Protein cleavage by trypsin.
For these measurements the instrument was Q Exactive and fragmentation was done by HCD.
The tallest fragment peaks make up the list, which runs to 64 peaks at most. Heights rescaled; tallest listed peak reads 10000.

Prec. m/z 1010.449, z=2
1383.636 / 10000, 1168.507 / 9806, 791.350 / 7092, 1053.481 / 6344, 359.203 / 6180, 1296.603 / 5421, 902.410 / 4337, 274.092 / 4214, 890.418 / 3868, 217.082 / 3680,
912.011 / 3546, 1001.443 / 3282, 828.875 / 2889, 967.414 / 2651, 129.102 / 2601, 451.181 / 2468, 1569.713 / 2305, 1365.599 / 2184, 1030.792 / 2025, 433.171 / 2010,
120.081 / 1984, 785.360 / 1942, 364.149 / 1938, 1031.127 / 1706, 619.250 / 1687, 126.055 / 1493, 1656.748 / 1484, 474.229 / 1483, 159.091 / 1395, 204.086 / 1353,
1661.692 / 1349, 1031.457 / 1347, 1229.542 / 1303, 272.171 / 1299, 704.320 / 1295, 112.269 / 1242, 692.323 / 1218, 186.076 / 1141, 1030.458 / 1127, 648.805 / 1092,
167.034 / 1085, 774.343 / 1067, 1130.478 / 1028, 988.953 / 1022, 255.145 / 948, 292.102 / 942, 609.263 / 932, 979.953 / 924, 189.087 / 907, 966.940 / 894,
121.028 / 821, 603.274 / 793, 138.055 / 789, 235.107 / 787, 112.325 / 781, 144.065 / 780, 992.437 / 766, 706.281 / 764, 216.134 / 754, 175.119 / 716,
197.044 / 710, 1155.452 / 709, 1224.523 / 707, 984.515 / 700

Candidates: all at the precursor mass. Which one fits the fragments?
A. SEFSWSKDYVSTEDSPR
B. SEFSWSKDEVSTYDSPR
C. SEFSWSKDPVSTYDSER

SEFSWSKDYVSTEDSPR, labeled A.

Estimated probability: 99%
Peak identities: 1383.636 (y12); 1168.507 (y10); 791.350 (y7); 1053.481 (y9); 359.203 (y3); 1296.603 (y11); 902.410 (y15 2+); 890.418 (y8); 217.082 (b2); 1001.443 (prec-H2O 2+); 828.875 (y14 2+); 967.414 (b8); 451.181 (b4); 1569.713 (y13); 433.171 (b4-H2O); 120.081 (imm. F); 785.360 (y13 2+); 364.149 (b3); 619.250 (b5-H2O); 1656.748 (y14); 474.229 (y4); 159.091 (imm. W); 1661.692 (b14); 1229.542 (b10); 272.171 (y2); 704.320 (y6); 692.323 (y12 2+); 648.805 (y11 2+); 1130.478 (b9); 255.145 (y2-NH3); 189.087 (a2); 966.940 (y16 2+); 603.274 (y5); 235.107 (int(FS)); 706.281 (b6-H2O); 216.134 (int(SK)); 175.119 (y1)